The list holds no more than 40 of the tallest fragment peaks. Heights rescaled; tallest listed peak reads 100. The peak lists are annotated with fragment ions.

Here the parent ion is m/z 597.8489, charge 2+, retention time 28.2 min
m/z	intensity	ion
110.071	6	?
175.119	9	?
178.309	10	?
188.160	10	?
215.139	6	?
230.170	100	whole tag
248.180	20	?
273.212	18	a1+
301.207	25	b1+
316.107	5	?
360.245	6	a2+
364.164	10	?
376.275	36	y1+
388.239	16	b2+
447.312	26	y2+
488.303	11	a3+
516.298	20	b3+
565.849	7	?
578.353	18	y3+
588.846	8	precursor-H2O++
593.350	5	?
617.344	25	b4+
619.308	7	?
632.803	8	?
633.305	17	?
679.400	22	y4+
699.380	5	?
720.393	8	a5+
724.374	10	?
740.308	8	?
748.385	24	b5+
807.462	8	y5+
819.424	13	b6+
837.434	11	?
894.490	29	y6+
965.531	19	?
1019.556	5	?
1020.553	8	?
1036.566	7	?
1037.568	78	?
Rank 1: [TMT6plex]-ASQTMAK[TMT6plex]
Certainty: confident, 99%
Mods: a TMT 6/10/11-plex tag on the N-terminus and a TMT 6/10/11-plex tag on K7; Molecular formula: C45[13C]8H93N11[15N]2O15S; Precursor mass error: -1.0 ppm; Intensity explained: 60%; Bonds covered: 6 of 6; Taxon: Mus musculus; Precursor neutral mass: 1193.683 Da; Residues the ladder does not order: none

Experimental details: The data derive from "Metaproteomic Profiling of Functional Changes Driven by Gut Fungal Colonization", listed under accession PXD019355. The analysed material came from Mus musculus. Sample conditions: material: jejunal tissue. The proteins underwent trypsin digestion. Measured on Orbitrap Fusion Lumos (HCD).